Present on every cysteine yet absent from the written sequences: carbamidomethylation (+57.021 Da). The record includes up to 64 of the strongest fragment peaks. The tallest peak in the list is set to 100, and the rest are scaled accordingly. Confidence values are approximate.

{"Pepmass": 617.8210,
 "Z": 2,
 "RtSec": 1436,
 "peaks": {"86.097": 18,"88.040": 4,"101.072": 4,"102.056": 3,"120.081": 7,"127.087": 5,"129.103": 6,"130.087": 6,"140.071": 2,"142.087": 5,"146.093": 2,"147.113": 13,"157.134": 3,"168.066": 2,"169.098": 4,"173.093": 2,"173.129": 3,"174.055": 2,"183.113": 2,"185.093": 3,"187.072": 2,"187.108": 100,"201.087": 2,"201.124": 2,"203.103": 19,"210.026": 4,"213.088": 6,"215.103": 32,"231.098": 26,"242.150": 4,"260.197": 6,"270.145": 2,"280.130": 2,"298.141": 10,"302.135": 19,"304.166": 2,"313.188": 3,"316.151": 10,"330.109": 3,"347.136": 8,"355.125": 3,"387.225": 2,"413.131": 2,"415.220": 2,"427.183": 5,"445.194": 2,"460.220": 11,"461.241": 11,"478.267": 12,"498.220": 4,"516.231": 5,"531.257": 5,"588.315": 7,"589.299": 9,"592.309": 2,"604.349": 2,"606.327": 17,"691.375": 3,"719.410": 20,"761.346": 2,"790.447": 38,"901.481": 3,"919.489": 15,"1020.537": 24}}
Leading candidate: DVTEAIQW(diox)IK (prob. 90%)
Mods: dioxidation on W8
Elemental formula: C55H87N13O19
Monoisotopic mass: 1233.6241 Da
Precursor mass error: +2.7 ppm
Intensity explained: 88%
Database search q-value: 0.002
Source protein: Spectrin alpha chain, erythrocytic 1 (SPTA1, P02549)
Taxon: Homo sapiens
Precursor neutral mass: 1233.627 Da
Order not shown by the fragments: D1-V2
Fragment matches:
147.113: y1
260.197: y2
478.267: y3
606.327: y4
719.410: y5
790.447: y6
919.489: y7
1020.537: y8
215.103: b2
316.151: b3
445.194: b4
516.231: b5
129.103: y1-H2O
130.087: y1-NH3
461.241: y3-NH3
588.315: y4-H2O
589.299: y4-NH3
901.481: y7-H2O
298.141: b3-H2O
427.183: b4-H2O
498.220: b5-H2O
88.040: a1
187.108: a2
173.093: internal EA-CO
173.129: internal VT-CO
183.113: internal VT-H2O
201.087: internal EA
201.124: internal VT
203.103: internal TE-CO
213.088: internal TE-H2O
231.098: internal TE
242.150: internal IQ
302.135: internal TEA
313.188: internal AIQ
347.136: internal QW(diox)
415.220: internal TEAI
460.220: internal IQW(diox)
531.257: internal AIQW(diox)
86.097: imm L/I
101.072: imm Q
102.056: imm E

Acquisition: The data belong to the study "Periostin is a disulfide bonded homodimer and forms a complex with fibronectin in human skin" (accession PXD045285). Biological source: Homo sapiens. The peptides come from proteins digested with trypsin. Fragmentation: HCD; instrument: Orbitrap Eclipse.